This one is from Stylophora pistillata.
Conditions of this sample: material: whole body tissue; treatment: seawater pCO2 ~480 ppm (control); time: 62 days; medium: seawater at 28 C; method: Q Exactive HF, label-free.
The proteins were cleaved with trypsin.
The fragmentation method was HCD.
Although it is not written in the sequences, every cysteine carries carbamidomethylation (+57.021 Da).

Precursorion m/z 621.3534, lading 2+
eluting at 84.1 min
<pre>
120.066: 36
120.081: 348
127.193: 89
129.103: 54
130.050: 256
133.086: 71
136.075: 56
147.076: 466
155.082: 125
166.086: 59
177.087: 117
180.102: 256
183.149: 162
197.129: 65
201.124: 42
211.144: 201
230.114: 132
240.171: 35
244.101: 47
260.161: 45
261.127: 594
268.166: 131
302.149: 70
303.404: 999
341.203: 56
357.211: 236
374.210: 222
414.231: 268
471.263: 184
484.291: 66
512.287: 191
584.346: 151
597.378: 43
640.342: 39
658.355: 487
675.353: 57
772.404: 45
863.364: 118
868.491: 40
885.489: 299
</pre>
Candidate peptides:
* IM[+15.9949]IPLPFGPLQ, 99%
Precursor mass error: +2.6 ppm
Share of listed intensity explained: 65%
Protein match: Protein NipSnap-like 2 (GBAS, A0A2B4RQD1)
Residues: 272-282
Protein's organism: Stylophora pistillata
Neutral mass: 1240.692 Da
Peak annotations: y1 147.076, y2 260.161, y3 357.211, y4 414.231, y6 658.355, y8 868.491, b2 261.127, b3 374.210, b4 471.263, b5 584.346, b8 885.489, y1-NH3 130.050, b2-CH4SO 197.129, internal GP 155.082, internal IP-CO 183.149, internal IP 211.144, internal GPL 268.166, internal PFG 302.149, internal PLPFG 512.287, F immonium 120.081